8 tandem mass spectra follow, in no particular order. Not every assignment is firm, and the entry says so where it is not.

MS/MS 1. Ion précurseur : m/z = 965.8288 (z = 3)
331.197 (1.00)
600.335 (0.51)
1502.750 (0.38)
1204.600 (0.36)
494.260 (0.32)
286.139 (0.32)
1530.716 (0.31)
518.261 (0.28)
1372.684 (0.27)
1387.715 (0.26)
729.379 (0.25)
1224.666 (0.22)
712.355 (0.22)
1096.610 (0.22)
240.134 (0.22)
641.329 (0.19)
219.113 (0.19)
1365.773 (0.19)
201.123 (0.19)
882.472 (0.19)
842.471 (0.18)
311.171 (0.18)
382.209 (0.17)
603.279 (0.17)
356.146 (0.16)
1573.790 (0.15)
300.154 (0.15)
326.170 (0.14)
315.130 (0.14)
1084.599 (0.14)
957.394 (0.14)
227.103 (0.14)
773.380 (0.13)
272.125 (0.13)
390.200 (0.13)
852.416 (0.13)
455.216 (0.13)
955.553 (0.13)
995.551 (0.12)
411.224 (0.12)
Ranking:
  STTVETAEPEKEVEPALELLEPIDQK (90%)
Modifications: none | Protein: Rab GDP dissociation inhibitor alpha (Gdi1, P50396) | Organism: Mus musculus | Precursor neutral mass: 2894.465 Da
Annotated peaks:
331.197 (1.00) = n/a
600.335 (0.51) = y5+
1502.750 (0.38) = n/a
1204.600 (0.36) = n/a
494.260 (0.32) = n/a
286.139 (0.32) = n/a
1530.716 (0.31) = b14+
518.261 (0.28) = n/a
1372.684 (0.27) = n/a
1387.715 (0.26) = n/a
729.379 (0.25) = y6+
1224.666 (0.22) = n/a
712.355 (0.22) = y6-NH3+
1096.610 (0.22) = n/a
240.134 (0.22) = n/a
641.329 (0.19) = n/a
219.113 (0.19) = n/a
1365.773 (0.19) = y12+
201.123 (0.19) = n/a
882.472 (0.19) = n/a
842.471 (0.18) = y7+
311.171 (0.18) = n/a
382.209 (0.17) = n/a
603.279 (0.17) = n/a
356.146 (0.16) = internal EPE
1573.790 (0.15) = n/a
300.154 (0.15) = n/a
326.170 (0.14) = internal VEP
315.130 (0.14) = n/a
1084.599 (0.14) = y9+
957.394 (0.14) = n/a
227.103 (0.14) = n/a
773.380 (0.13) = n/a
272.125 (0.13) = b3-H2O+
390.200 (0.13) = y3+
852.416 (0.13) = n/a
455.216 (0.13) = internal EVEP
955.553 (0.13) = y8+
995.551 (0.12) = n/a
411.224 (0.12) = internal EPAL

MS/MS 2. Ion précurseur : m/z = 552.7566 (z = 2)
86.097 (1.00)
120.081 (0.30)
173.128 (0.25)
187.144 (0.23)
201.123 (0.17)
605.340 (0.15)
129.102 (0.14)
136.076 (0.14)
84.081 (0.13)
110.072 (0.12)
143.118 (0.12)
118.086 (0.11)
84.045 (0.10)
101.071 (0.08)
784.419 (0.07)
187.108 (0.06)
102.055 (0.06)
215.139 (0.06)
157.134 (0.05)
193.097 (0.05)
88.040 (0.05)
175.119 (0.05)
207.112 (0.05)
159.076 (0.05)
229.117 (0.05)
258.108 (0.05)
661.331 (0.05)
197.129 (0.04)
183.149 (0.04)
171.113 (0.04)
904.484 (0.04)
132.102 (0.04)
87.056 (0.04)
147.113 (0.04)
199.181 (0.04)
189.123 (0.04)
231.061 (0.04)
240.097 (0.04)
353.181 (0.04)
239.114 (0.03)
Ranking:
  EQISDIDDAV (60%)
  another sequence or form (40%)
Precursor neutral mass: 1103.499 Da
Annotated peaks:
86.097 (1.00) = immonium L/I
120.081 (0.30) = n/a
173.128 (0.25) = n/a
187.144 (0.23) = n/a
201.123 (0.17) = n/a
605.340 (0.15) = n/a
129.102 (0.14) = n/a
136.076 (0.14) = n/a
84.081 (0.13) = n/a
110.072 (0.12) = n/a
143.118 (0.12) = n/a
118.086 (0.11) = y1+
84.045 (0.10) = immonium E-H2O
101.071 (0.08) = immonium Q
784.419 (0.07) = n/a
187.108 (0.06) = n/a
102.055 (0.06) = a1+
215.139 (0.06) = n/a
157.134 (0.05) = n/a
193.097 (0.05) = n/a
88.040 (0.05) = immonium D
175.119 (0.05) = n/a
207.112 (0.05) = n/a
159.076 (0.05) = n/a
229.117 (0.05) = n/a
258.108 (0.05) = b2+
661.331 (0.05) = n/a
197.129 (0.04) = n/a
183.149 (0.04) = n/a
171.113 (0.04) = y2-H2O+
904.484 (0.04) = n/a
132.102 (0.04) = n/a
87.056 (0.04) = n/a
147.113 (0.04) = n/a
199.181 (0.04) = n/a
189.123 (0.04) = y2+
231.061 (0.04) = n/a
240.097 (0.04) = b2-H2O+
353.181 (0.04) = b3-H2O+
239.114 (0.03) = n/a

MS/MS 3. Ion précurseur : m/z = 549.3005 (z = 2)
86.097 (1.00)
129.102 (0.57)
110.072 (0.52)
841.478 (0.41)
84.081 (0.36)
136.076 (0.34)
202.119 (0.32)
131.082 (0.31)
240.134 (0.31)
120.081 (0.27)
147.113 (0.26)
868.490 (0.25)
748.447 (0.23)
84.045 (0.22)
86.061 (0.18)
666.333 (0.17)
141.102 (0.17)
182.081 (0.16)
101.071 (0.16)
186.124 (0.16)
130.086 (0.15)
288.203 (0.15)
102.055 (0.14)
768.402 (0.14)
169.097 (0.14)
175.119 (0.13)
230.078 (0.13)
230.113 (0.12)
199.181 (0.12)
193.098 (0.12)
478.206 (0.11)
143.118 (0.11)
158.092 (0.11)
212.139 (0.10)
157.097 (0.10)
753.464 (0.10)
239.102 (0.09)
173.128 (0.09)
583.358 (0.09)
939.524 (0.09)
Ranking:
  (cam)-TADGIVSHLK (85%)
  another sequence or form (15%)
Modifications: carbamidomethylation on the N-terminus | Protein: Protein disulfide-isomerase A3 (Pdia3, P27773) | Organism: Mus musculus | Precursor neutral mass: 1096.586 Da
Annotated peaks:
86.097 (1.00) = immonium L/I
129.102 (0.57) = y1-H2O+
110.072 (0.52) = immonium H
841.478 (0.41) = n/a
84.081 (0.36) = immonium K-NH3
136.076 (0.34) = n/a
202.119 (0.32) = a2+
131.082 (0.31) = a1+
240.134 (0.31) = n/a
120.081 (0.27) = n/a
147.113 (0.26) = y1+
868.490 (0.25) = y8+
748.447 (0.23) = n/a
84.045 (0.22) = n/a
86.061 (0.18) = n/a
666.333 (0.17) = n/a
141.102 (0.17) = n/a
182.081 (0.16) = n/a
101.071 (0.16) = n/a
186.124 (0.16) = n/a
130.086 (0.15) = y1-NH3+
288.203 (0.15) = n/a
102.055 (0.14) = n/a
768.402 (0.14) = n/a
169.097 (0.14) = n/a
175.119 (0.13) = n/a
230.078 (0.13) = n/a
230.113 (0.12) = b2+
199.181 (0.12) = n/a
193.098 (0.12) = n/a
478.206 (0.11) = n/a
143.118 (0.11) = n/a
158.092 (0.11) = n/a
212.139 (0.10) = n/a
157.097 (0.10) = n/a
753.464 (0.10) = y7+
239.102 (0.09) = n/a
173.128 (0.09) = n/a
583.358 (0.09) = y5+
939.524 (0.09) = y9+

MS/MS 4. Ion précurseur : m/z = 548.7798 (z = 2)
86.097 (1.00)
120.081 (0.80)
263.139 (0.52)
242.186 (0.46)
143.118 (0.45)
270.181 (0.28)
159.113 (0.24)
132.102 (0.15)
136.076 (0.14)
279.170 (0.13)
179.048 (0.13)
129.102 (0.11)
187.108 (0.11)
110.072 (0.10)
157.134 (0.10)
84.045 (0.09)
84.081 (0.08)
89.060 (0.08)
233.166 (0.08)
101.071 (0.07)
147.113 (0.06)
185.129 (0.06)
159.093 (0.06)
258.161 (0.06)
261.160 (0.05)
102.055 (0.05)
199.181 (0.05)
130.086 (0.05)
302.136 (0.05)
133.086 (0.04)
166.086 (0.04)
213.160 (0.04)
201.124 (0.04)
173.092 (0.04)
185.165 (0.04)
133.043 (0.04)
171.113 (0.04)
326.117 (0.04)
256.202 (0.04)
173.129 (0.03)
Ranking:
  SVDVTNTTFL (35%)
  another sequence or form (65%)
Precursor neutral mass: 1095.545 Da
Annotated peaks:
86.097 (1.00) = immonium L/I
120.081 (0.80) = immonium F
263.139 (0.52) = n/a
242.186 (0.46) = n/a
143.118 (0.45) = n/a
270.181 (0.28) = n/a
159.113 (0.24) = a2+
132.102 (0.15) = y1+
136.076 (0.14) = n/a
279.170 (0.13) = y2+
179.048 (0.13) = n/a
129.102 (0.11) = n/a
187.108 (0.11) = b2+
110.072 (0.10) = n/a
157.134 (0.10) = n/a
84.045 (0.09) = n/a
84.081 (0.08) = n/a
89.060 (0.08) = n/a
233.166 (0.08) = n/a
101.071 (0.07) = n/a
147.113 (0.06) = n/a
185.129 (0.06) = n/a
159.093 (0.06) = n/a
258.161 (0.06) = n/a
261.160 (0.05) = y2-H2O+
102.055 (0.05) = n/a
199.181 (0.05) = n/a
130.086 (0.05) = n/a
302.136 (0.05) = b3+
133.086 (0.04) = n/a
166.086 (0.04) = n/a
213.160 (0.04) = n/a
201.124 (0.04) = internal VT
173.092 (0.04) = n/a
185.165 (0.04) = n/a
133.043 (0.04) = n/a
171.113 (0.04) = n/a
326.117 (0.04) = n/a
256.202 (0.04) = n/a
173.129 (0.03) = internal VT-CO

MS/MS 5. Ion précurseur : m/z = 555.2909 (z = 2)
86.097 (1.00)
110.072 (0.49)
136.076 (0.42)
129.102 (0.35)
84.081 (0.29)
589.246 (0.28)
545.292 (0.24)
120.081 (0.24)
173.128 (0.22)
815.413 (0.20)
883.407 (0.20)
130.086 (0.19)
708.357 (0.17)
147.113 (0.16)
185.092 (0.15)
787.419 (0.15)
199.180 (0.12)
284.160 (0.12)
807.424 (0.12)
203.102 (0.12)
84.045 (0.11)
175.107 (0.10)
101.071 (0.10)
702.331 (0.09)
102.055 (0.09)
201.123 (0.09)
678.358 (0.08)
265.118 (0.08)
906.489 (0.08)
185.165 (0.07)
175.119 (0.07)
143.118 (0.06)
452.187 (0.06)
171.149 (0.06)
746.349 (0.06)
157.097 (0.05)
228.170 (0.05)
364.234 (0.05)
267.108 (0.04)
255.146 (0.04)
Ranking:
  LIHEGGAHIY (65%)
  another sequence or form (35%)
Precursor neutral mass: 1108.567 Da
Annotated peaks:
86.097 (1.00) = immonium L/I
110.072 (0.49) = immonium H
136.076 (0.42) = immonium Y
129.102 (0.35) = n/a
84.081 (0.29) = n/a
589.246 (0.28) = n/a
545.292 (0.24) = n/a
120.081 (0.24) = n/a
173.128 (0.22) = n/a
815.413 (0.20) = b8+
883.407 (0.20) = y8+
130.086 (0.19) = n/a
708.357 (0.17) = n/a
147.113 (0.16) = n/a
185.092 (0.15) = n/a
787.419 (0.15) = a8+
199.180 (0.12) = a2+
284.160 (0.12) = n/a
807.424 (0.12) = n/a
203.102 (0.12) = n/a
84.045 (0.11) = immonium E-H2O
175.107 (0.10) = n/a
101.071 (0.10) = n/a
702.331 (0.09) = n/a
102.055 (0.09) = immonium E
201.123 (0.09) = n/a
678.358 (0.08) = b7+
265.118 (0.08) = n/a
906.489 (0.08) = n/a
185.165 (0.07) = n/a
175.119 (0.07) = n/a
143.118 (0.06) = n/a
452.187 (0.06) = n/a
171.149 (0.06) = n/a
746.349 (0.06) = y7+
157.097 (0.05) = n/a
228.170 (0.05) = n/a
364.234 (0.05) = b3+
267.108 (0.04) = n/a
255.146 (0.04) = n/a

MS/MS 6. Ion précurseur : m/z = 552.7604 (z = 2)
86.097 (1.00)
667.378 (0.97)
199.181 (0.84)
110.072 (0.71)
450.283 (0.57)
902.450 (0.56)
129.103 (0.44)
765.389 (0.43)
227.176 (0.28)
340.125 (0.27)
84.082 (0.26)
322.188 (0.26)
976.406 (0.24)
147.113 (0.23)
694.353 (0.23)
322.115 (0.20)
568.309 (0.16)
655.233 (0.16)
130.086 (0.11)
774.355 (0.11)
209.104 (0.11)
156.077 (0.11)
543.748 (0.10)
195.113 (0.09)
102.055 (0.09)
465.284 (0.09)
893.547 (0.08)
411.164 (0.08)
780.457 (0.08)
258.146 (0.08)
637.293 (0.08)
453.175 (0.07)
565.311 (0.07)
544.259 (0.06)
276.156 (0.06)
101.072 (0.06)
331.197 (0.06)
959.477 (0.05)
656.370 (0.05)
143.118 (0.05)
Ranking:
  SDHAEDFRK (90%)
Modifications: none | Protein: Peroxiredoxin-2 (Prdx2, Q61171) | Organism: Mus musculus | Precursor neutral mass: 1103.506 Da
Annotated peaks:
86.097 (1.00) = n/a
667.378 (0.97) = n/a
199.181 (0.84) = n/a
110.072 (0.71) = immonium H
450.283 (0.57) = y3+
902.450 (0.56) = y7+
129.103 (0.44) = y1-H2O+
765.389 (0.43) = y6+
227.176 (0.28) = n/a
340.125 (0.27) = b3+
84.082 (0.26) = immonium K-NH3
322.188 (0.26) = n/a
976.406 (0.24) = n/a
147.113 (0.23) = y1+
694.353 (0.23) = y5+
322.115 (0.20) = b3-H2O+
568.309 (0.16) = n/a
655.233 (0.16) = b6+
130.086 (0.11) = y1-NH3+
774.355 (0.11) = n/a
209.104 (0.11) = n/a
156.077 (0.11) = n/a
543.748 (0.10) = parent-H2O++
195.113 (0.09) = n/a
102.055 (0.09) = immonium E
465.284 (0.09) = n/a
893.547 (0.08) = n/a
411.164 (0.08) = b4+
780.457 (0.08) = n/a
258.146 (0.08) = n/a
637.293 (0.08) = n/a
453.175 (0.07) = internal DHAE
565.311 (0.07) = y4+
544.259 (0.06) = n/a
276.156 (0.06) = n/a
101.072 (0.06) = n/a
331.197 (0.06) = n/a
959.477 (0.05) = n/a
656.370 (0.05) = n/a
143.118 (0.05) = n/a

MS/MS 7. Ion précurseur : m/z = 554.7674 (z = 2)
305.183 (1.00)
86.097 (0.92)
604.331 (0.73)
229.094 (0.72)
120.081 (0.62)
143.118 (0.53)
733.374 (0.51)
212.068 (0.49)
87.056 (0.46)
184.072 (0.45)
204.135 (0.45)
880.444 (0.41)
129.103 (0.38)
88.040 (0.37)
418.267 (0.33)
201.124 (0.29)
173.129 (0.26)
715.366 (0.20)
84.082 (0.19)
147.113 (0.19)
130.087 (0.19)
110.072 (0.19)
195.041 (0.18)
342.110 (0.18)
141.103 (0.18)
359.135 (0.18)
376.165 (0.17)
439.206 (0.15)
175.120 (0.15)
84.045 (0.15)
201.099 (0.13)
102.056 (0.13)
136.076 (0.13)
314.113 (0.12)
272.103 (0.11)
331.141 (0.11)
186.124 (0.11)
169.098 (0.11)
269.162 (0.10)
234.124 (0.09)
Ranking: no confident match
Precursor neutral mass: 1107.520 Da

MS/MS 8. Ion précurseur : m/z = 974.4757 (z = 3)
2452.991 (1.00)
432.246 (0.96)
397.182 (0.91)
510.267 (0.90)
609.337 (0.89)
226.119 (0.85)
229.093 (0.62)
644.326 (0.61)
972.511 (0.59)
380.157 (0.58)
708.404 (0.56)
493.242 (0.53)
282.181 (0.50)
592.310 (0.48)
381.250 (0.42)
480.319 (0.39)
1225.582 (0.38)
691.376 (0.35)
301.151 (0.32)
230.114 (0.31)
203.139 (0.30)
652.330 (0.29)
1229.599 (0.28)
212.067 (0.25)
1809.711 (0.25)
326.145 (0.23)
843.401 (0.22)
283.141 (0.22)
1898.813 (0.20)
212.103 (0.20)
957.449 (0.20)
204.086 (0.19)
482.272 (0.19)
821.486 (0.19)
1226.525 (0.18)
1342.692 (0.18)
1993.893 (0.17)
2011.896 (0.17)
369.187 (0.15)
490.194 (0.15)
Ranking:
  NNPAIVVIGNNGQINYDHQNDGATQALA (90%)
Modifications: none | Protein: Protein ERGIC-53 (Lman1, Q9D0F3) | Organism: Mus musculus | Precursor neutral mass: 2920.405 Da
Annotated peaks:
2452.991 (1.00) = n/a
432.246 (0.96) = n/a
397.182 (0.91) = b4+
510.267 (0.90) = b5+
609.337 (0.89) = b6+
226.119 (0.85) = n/a
229.093 (0.62) = b2+
644.326 (0.61) = n/a
972.511 (0.59) = n/a
380.157 (0.58) = b4-NH3+
708.404 (0.56) = b7+
493.242 (0.53) = b5-NH3+
282.181 (0.50) = internal PAI
592.310 (0.48) = b6-NH3+
381.250 (0.42) = internal PAIV
480.319 (0.39) = internal PAIVV
1225.582 (0.38) = n/a
691.376 (0.35) = b7-NH3+
301.151 (0.32) = internal ATQ
230.114 (0.31) = internal TQ
203.139 (0.30) = y2+
652.330 (0.29) = n/a
1229.599 (0.28) = n/a
212.067 (0.25) = b2-NH3+
1809.711 (0.25) = n/a
326.145 (0.23) = b3+
843.401 (0.22) = n/a
283.141 (0.22) = internal NPA
1898.813 (0.20) = n/a
212.103 (0.20) = internal NP
957.449 (0.20) = n/a
204.086 (0.19) = n/a
482.272 (0.19) = a5+
821.486 (0.19) = b8+
1226.525 (0.18) = n/a
1342.692 (0.18) = n/a
1993.893 (0.17) = n/a
2011.896 (0.17) = n/a
369.187 (0.15) = a4+
490.194 (0.15) = n/a

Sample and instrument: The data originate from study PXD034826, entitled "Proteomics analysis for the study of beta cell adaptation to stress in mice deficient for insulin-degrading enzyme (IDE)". Source species: Mus musculus. For digestion, trypsin was used. Acquired on timsTOF. Fragment m/z values are singly charged equivalents where a charge could be assigned, and as recorded otherwise.